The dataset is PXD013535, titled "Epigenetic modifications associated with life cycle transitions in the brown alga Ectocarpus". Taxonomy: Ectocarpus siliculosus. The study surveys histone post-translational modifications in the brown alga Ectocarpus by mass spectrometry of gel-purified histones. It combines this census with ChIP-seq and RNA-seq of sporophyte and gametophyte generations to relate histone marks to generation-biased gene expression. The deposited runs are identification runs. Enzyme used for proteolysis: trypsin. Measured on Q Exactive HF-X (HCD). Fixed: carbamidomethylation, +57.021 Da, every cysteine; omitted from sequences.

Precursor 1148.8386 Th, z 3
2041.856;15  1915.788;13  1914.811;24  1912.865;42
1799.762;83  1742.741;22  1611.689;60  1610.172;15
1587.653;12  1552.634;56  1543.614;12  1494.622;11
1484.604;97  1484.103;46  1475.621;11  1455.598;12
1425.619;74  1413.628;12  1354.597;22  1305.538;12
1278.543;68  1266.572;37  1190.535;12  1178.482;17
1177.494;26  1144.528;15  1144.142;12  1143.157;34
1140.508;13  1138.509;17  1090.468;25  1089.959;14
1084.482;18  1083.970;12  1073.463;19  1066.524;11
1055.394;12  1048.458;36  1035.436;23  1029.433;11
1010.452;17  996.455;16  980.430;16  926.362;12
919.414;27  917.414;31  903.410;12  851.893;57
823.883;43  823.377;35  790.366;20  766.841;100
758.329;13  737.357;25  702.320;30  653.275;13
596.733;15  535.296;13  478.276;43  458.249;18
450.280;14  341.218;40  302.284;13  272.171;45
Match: NLIHGSDGGESAQHEIGMWFTEEECSAWPR(+14.02) - probable; or NLIHGSDGGESAQHEIGMWFTEEE(+14.02)CSAWPR - outside chance
The site of the modification is ambiguous.
Mods: methylation on R30 | Molecular formula: C148H214N42O50S2 | Error: +0.1 ppm | Share of listed intensity explained: 79% | Bonds covered: 18 of 29 | Protein match: nucleoside-diphosphate kinase (Esi_0101_0041, D7FGR6) | Taxon: Ectocarpus siliculosus | Precursor neutral mass: 3443.494 Da | Residues whose order the peaks leave open: N1-I3, S6-D7, G8-E10, S11-A12, C25-R30
Fragment annotation (top candidate): 341.22 = b3 | 450.28 = a4 | 478.28 = b4 | 535.30 = b5 | 702.32 = b14(2+) | 737.36 = b7 | 758.33 = b15-17(2+) | 766.84 = b15(2+) | 790.37 = y6 | 823.38 = b16(2+) | 823.88 = b16(2+) M+1 | 851.89 = b17(2+) | 917.41 = b18(2+) | 919.41 = y7 | 980.43 = b10 | 1010.45 = b19(2+) | 1035.44 = y27(3+) | 1048.46 = y8 | 1083.97 = b20(2+) | 1089.96 = y17(2+) | 1090.47 = y17(2+) M+1 | 1138.51 = b12 | 1143.16 = precursor-17(3+) | 1177.49 = y9 | 1190.54 = b22-17(2+) | 1266.57 = b13 | 1278.54 = y10 | 1354.60 = y23(2+) | 1425.62 = y11 | 1455.60 = y25(2+) | 1475.62 = y26-17(2+) | 1484.10 = y26(2+) | 1484.60 = y26(2+) M+1 | 1543.61 = y27-18(2+) | 1552.63 = y27(2+) | 1611.69 = y12 | 1742.74 = y13 | 1799.76 = y14 | 1912.87 = y15 | 2041.86 = y16